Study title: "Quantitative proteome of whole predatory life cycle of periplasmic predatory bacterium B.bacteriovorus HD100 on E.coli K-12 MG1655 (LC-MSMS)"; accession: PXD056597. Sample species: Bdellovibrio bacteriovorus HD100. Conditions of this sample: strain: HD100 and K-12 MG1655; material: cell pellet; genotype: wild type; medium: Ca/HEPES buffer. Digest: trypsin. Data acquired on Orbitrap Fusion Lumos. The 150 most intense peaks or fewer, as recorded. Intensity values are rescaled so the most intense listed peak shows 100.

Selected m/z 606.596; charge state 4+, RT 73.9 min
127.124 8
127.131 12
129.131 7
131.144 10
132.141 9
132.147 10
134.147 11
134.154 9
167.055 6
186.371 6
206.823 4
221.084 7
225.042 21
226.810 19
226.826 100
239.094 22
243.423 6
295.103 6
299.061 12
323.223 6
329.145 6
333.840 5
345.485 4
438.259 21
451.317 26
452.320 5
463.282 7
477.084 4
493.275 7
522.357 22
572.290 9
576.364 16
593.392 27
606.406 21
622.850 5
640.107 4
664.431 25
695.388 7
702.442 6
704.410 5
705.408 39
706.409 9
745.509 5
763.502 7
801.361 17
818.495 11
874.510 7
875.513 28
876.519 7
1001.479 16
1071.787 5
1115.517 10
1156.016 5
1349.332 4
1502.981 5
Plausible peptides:
1. [+304.2071]-GTIEIGVAASEQEAVAAAK[+304.2071] | possible
2. [+304.2071]-GTIELGVAASEQEAVAAAK[+304.2071] | unlikely
I/L variants: identical fragment masses.
Precursor neutral mass: 2422.355 Da
Peak assignments (top candidate): reporter ion (127.124), reporter ion (127.131), reporter ion (129.131), reporter ion (131.144), reporter ion (132.141), reporter ion (132.147), reporter ion (134.147), reporter ion (134.154), QEA internal (329.145), y1 (451.317), y1 iso1 (452.320), b2 (463.282), y2 (522.357), b3 (576.364), y3 (593.392), y4 (664.431), b4 (705.408), b4 iso1 (706.409), y5 (763.502), b5 (818.495), b6 (875.513), b6 iso1 (876.519)